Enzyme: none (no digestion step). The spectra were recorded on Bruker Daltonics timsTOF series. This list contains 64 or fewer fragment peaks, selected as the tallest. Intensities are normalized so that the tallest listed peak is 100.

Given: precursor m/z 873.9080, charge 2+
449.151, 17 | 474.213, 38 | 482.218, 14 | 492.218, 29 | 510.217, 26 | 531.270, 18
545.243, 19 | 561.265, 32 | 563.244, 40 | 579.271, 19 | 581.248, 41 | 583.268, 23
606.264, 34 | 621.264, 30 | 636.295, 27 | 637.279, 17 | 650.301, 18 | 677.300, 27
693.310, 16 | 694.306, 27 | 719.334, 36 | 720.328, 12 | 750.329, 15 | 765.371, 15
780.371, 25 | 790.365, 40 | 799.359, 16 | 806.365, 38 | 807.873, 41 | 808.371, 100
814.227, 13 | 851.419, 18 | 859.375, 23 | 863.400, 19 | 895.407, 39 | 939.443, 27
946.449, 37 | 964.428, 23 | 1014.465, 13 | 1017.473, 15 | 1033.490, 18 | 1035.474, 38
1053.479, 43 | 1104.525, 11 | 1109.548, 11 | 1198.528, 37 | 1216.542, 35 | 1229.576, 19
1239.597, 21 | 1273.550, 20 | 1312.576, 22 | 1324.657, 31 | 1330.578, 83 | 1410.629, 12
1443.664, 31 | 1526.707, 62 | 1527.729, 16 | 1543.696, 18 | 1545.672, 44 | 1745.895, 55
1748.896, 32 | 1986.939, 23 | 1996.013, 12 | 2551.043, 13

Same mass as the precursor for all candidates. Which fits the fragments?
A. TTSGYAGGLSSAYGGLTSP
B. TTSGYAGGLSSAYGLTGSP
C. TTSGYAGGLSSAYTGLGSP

A, TTSGYAGGLSSAYGGLTSP. b and y ions matched in the spectrum: 13 for A, 11 for B and 10 for C.

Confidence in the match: firm
Assignments: 808.37 b(9); 1330.58 b(15); 1526.71 b(17)-H2O; 1053.48 b(12); 581.25 b(6); 790.37 b(9)-H2O; 563.24 b(6)-H2O; 895.41 b(10); 1035.47 b(12)-H2O; 1198.53 b(13)-H2O; 1216.54 b(13); 1443.66 b(16); 492.22 b(5)-H2O; 677.30 b(8)-H2O; 939.44 y(10); 510.22 b(5); 780.37 a(9); 964.43 b(11)-H2O; 1312.58 b(15)-H2O; 1273.55 b(14); 531.27 y(6); 1527.73 b(17)-H2O+i; 765.37 y(8); 482.22 a(5); 1109.55 y(12)